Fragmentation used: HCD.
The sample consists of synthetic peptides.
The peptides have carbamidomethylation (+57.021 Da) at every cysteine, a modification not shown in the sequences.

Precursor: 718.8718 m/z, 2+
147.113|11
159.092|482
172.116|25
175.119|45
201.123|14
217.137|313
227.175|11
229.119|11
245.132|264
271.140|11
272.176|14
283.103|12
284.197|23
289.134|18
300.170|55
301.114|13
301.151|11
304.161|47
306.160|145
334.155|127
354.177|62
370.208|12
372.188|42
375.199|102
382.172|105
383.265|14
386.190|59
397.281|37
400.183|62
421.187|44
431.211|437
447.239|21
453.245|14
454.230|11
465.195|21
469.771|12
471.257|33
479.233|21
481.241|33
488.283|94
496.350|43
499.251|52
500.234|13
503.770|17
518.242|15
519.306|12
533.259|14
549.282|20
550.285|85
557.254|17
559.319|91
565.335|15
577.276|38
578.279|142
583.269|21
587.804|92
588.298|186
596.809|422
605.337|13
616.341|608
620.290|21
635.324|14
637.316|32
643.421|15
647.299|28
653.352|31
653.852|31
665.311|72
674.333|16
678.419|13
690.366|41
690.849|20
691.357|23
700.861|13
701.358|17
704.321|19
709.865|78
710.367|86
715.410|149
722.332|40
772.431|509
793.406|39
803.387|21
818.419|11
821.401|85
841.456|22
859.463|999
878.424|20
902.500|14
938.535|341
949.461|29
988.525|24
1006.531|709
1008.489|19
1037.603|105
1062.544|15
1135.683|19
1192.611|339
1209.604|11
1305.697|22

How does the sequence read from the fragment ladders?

The precursor's neutral mass is 1435.729 Da, given m/z 718.8718 and charge 2+.

y-ion series, C-terminus onward, starting at 19.018 (water plus a proton):
y1 175.119: +156.101 = R
y2 304.161: +129.042 = E
y3 375.199: +71.038 = A
y4 488.283: +113.084 = L/I
y5 559.319: +71.036 = A
y6 616.341: +57.022 = G
y7 715.410: +99.069 = V
y8 772.431: +57.021 = G
y9 859.463: +87.032 = S
y10 1006.531: +147.068 = F
y11 1192.611: +186.080 = W
y12 1305.697: +113.086 = L/I
Remaining mass between the last y ion and MH+: 131.04 = M

Take a proton (1.007) as the start and read the b series from the N-terminus:
b2 245.132: +244.125 = a gap (could be F + P, or L/I + M, in either order)
b3 431.211: +186.079 = W
b4 578.279: +147.068 = F
b5 665.311: +87.032 = S
b6 722.332: +57.021 = G
b7 821.401: +99.069 = V
b8 878.424: +57.023 = G
b9 949.461: +71.037 = A
b10 1062.544: +113.083 = L/I
Between the last b ion and the whole peptide (MH+ - H2O): 356.18 = a stretch of undetermined residues

The sequence assigned to this spectrum is MLWFSGVGALAER, and its computed mass is 1435.728 Da. The ladders do not distinguish L from I.

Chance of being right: 0.99
Assigned peaks:
ion	m/z
y1	175.12
y2	304.16
y3	375.20
y4	488.28
y5	559.32
y6	616.34
y7	715.41
y8	772.43
y9	859.46
y10	1006.53
y10^2+	503.77
y11	1192.61
y11^2+	596.81
y12	1305.70
y12^2+	653.35
b2	245.13
b3	431.21
b4	578.28
b5	665.31
b6	722.33
b7	821.40
b8	878.42
b9	949.46
b10	1062.54
y4-NH3	471.26
y9-H2O	841.46
y10-H2O	988.53
y11-H2O^2+	587.80
y11-NH3^2+	588.30
b5-H2O	647.30
b6-H2O	704.32
b7-H2O	803.39
a2	217.14
a4	550.29
a5	637.32
a7	793.41
p-H2O^2+	709.87
int(LW-CO)	272.18
int(LW)	300.17
int(SGVG)	301.15
int(WF-CO)	306.16
int(WF)	334.16
int(WFS)	421.19
int(LWF)	447.24
immonium W	159.09
y12^2+ iso1	653.85
p-H2O^2+ iso1	710.37